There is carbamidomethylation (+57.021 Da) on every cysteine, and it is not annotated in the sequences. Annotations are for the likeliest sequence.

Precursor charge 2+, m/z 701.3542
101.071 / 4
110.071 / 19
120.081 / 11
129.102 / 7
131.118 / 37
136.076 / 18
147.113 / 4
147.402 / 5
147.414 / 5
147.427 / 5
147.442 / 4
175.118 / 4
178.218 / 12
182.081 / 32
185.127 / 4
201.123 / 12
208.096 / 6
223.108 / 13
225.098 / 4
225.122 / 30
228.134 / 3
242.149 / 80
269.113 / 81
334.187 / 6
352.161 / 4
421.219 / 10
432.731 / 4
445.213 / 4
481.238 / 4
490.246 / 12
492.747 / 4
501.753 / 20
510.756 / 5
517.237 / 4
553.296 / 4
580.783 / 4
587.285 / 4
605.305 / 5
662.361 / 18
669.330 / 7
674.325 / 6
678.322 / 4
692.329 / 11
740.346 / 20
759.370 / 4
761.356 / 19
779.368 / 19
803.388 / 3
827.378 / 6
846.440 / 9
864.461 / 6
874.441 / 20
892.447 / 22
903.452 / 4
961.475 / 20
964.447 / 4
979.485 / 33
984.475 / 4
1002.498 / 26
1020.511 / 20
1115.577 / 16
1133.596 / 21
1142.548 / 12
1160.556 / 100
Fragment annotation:
imm Q 101.071
imm H 110.071
imm Y 136.076
y1 182.081
SL internal 201.123
HS internal 225.098
b2-NH3 225.122
b2 242.149
y2 269.113
PVH internal 334.187
PVHS internal 421.219
b10-H2O^2+ 501.753
b10^2+ 510.756
y11^2+ 580.783
PVHSPS internal 605.305
b6 662.361
y7 740.346
y8 827.378
b8 846.440
b10-H2O 1002.498
b10 1020.511
b11-H2O 1115.577
b11 1133.596
y11-H2O 1142.548
y11 1160.556
Sequences that fit:
1. LQPVHSPSSSLSY, 99%
Elemental formula: C62H96N16O21 | Calculated mass: 1400.6936 Da | Precursor error: +0.2 ppm | Backbone bonds with an ion: 7 of 12 | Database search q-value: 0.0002

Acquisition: Sample conditions: run type: standard; material: synthetic tryptic peptide pool. Fragmentation was carried out by HCD, with Orbitrap Fusion ETD as the instrument. These are synthetic peptides, not a digest.